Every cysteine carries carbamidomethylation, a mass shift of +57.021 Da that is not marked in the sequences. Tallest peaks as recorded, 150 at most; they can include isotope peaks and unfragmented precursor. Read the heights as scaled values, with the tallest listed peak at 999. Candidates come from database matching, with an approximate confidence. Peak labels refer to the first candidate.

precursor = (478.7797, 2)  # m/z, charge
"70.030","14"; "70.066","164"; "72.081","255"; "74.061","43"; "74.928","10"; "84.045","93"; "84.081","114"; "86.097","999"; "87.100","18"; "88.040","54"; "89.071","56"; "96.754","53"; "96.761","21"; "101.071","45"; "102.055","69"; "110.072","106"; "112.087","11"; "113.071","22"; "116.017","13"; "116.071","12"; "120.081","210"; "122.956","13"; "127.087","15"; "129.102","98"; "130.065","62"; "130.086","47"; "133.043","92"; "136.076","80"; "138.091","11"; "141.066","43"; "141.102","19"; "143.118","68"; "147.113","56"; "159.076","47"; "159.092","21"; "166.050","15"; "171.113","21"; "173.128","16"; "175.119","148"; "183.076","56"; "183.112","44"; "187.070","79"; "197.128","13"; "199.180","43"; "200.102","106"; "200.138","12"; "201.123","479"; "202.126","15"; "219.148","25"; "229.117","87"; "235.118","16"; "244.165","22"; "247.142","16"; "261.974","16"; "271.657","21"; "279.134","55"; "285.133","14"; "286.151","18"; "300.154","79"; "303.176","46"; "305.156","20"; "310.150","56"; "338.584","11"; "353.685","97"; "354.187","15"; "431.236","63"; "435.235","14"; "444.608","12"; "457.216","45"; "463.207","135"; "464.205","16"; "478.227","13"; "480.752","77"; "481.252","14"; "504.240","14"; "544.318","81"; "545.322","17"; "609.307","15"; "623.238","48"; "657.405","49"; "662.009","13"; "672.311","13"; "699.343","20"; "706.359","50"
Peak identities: imm. E-H2O = 84.045; imm. L/I = 86.097; imm. L/I isotope = 87.100; imm. Q = 101.071; imm. E = 102.055; imm. R-NH3 = 112.087; a2 = 159.076; y1 = 175.119; b2 = 187.070; y2-NH3 = 286.151; b3 = 300.154; y2 = 303.176; y3 = 431.236; y4 = 544.318; y4 isotope = 545.322; y5 = 657.405
Likeliest peptide: GELLLQQR - very high, 99%
Elemental formula: C41H73N13O13
Calculated monoisotopic mass: 955.5451 Da
Intensity explained: 34%
Order taken from the database: G1-E2

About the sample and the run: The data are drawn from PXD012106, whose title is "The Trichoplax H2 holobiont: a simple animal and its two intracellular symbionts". Biological source: Trichoplax sp. H2. The sample: material: whole animals. Digested with trypsin. The instrument was Q Exactive, and the fragmentation method was HCD.